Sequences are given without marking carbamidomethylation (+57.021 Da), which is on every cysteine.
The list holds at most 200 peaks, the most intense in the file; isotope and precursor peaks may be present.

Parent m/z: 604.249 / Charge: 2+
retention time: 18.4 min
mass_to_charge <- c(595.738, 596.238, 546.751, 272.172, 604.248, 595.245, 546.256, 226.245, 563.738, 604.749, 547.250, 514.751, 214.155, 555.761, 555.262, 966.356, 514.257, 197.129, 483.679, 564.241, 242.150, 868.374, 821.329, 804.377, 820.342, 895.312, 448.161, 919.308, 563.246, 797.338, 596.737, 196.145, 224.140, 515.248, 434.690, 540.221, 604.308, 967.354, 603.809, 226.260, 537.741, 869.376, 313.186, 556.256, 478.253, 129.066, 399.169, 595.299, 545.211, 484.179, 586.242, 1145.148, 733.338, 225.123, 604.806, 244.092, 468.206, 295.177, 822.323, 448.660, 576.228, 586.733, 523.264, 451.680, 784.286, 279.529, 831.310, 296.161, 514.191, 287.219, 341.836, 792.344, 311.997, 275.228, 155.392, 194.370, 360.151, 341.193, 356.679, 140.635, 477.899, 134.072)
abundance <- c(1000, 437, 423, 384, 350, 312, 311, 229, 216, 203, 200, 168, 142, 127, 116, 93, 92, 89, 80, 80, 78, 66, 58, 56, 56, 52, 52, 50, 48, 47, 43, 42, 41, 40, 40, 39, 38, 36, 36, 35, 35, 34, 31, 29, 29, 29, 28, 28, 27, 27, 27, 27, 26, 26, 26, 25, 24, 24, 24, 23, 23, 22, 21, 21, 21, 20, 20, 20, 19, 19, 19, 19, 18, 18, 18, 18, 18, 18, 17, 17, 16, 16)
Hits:
#1 QLAGDM(ox)HS(ph)PR (prob. 0.99)
Bonds covered: 5 of 9 | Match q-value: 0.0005
Peak labels: int. AG at 129.066, a2 at 214.155, b2-H2O at 224.140, b2-NH3 at 225.123, b2 at 242.150, int. AGD at 244.092, y2 at 272.172, b3-H2O at 295.177, b3-NH3 at 296.161, b3 at 313.186, y3-H3PO4 at 341.193, y7-H3PO4++ at 399.169, y8-H3PO4++ at 434.690, y7++ at 448.161, y7++ 13C at 448.660, y8-CH4SO++ at 451.680, b5-NH3 at 468.206, y4-H3PO4 at 478.253, y8++ at 483.679, y8++ 13C at 484.179, y9++ at 540.221, precursor-H3PO4++ at 555.262, precursor-H3PO4++ 13C at 555.761, y4 at 576.228, precursor-H2O++ at 595.245, precursor-NH3++ at 595.738, precursor-NH3++ 13C at 596.238, precursor-NH3++ 13C2 at 596.737, precursor++ at 604.248, precursor++ 13C at 604.749, y7-H3PO4 at 797.338, y7-CH4SO at 831.310, y8-H3PO4 at 868.374, y8-H3PO4 13C at 869.376, y7 at 895.312, b8-NH3 at 919.308, y8 at 966.356, y8 13C at 967.354

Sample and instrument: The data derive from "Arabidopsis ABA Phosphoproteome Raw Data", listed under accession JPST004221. Taxon: Arabidopsis thaliana. Experimental condition: strain: Col-0; genotype: wild type; material: root; treatment: abscisic acid (ABA); dose: 50 µM; time: 0 min; extract: phosphopeptide enrichment (HAMMOC). The digesting enzyme was trypsin. The instrument in this experiment was Q Exactive; ions were fragmented by HCD.